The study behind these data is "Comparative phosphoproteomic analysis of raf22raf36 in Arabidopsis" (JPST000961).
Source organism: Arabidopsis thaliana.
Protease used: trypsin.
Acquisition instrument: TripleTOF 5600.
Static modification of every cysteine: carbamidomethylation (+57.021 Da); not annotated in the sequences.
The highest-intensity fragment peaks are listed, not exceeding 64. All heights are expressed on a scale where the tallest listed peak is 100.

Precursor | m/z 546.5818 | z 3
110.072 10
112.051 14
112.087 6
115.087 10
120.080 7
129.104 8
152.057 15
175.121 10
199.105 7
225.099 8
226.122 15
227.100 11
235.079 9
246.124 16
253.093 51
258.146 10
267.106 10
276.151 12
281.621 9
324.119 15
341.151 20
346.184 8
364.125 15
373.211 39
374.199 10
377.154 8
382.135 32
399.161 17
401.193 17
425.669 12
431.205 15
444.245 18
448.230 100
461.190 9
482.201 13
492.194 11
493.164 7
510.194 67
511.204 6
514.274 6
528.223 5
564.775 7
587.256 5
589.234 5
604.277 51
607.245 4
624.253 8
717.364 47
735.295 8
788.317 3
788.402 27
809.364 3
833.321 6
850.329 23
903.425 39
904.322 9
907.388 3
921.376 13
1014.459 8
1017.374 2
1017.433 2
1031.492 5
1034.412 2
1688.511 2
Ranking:
* DHEQPQDALCAPEK (confidence 99%)
Mods: only the fixed ones; Molecular formula: C67H104N20O26S; Error: +5.1 ppm; Intensity explained: 61%; Backbone bonds with an ion: 11 of 13; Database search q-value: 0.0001; Order taken from the database: D1-H2, E13-K14
Fragment annotation: 276.151 = y2, 373.211 = y3, 444.245 = y4, 604.277 = y5, 717.364 = y6, 788.402 = y7, 903.425 = y8, 1031.492 = y9, 564.775 = y10^2, 253.093 = b2, 382.135 = b3, 510.194 = b4, 607.245 = b5, 735.295 = b6, 850.329 = b7, 425.669 = b7^2, 921.376 = b8, 461.190 = b8^2, 129.104 = y1-H2O, 258.146 = y2-H2O, 587.256 = y5-NH3, 1014.459 = y9-NH3, 235.079 = b2-H2O, 364.125 = b3-H2O, 493.164 = b4-NH3, 589.234 = b5-H2O, 833.321 = b7-NH3, 1017.433 = b9-NH3, 624.253 = b11-H2O^2, 225.099 = a2, 482.201 = a4, 267.106 = internal-HE, 110.072 = immonium H